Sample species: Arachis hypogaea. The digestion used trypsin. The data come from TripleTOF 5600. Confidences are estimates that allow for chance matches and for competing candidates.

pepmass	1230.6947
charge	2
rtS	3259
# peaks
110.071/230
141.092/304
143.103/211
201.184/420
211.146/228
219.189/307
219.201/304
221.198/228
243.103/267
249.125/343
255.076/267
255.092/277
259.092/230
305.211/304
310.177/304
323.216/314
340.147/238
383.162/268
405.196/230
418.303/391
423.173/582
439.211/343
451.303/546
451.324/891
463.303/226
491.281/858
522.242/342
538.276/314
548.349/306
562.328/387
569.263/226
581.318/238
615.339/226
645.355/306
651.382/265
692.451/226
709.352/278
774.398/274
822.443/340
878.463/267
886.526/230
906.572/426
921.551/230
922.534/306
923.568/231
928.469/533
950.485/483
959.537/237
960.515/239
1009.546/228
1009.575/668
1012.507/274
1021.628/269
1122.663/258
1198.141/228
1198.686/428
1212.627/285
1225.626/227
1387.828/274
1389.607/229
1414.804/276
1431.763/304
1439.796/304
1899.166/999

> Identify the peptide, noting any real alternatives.
[iTRAQ8plex]-WAM[Oxidation]LGAAGFIIPEAFNK[iTRAQ8plex], probability 0.99

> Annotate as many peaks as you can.
  451.324 y1+ +K[iTRAQ8plex]
  1009.575 y6+
  1122.663 y7+ +I
  1439.796 y10+ +GFI
  562.328 b2+ +[iTRAQ8plex]-WA
  709.352 b3+ +M[Oxidation]
  822.443 b4+ +L
  1225.626 b9+
  463.303 a1+
  305.211 cleaved tag

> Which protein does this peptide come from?
Chlorophyll a-b binding protein, chloroplastic (Ahy_B05g074170, A0A444YY35), residues 161 to 177 (other genes whose proteins hold it: 1).

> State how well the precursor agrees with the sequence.
The deviation from the calculated m/z of 1230.6821 is +10.2 ppm.

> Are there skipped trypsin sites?
No.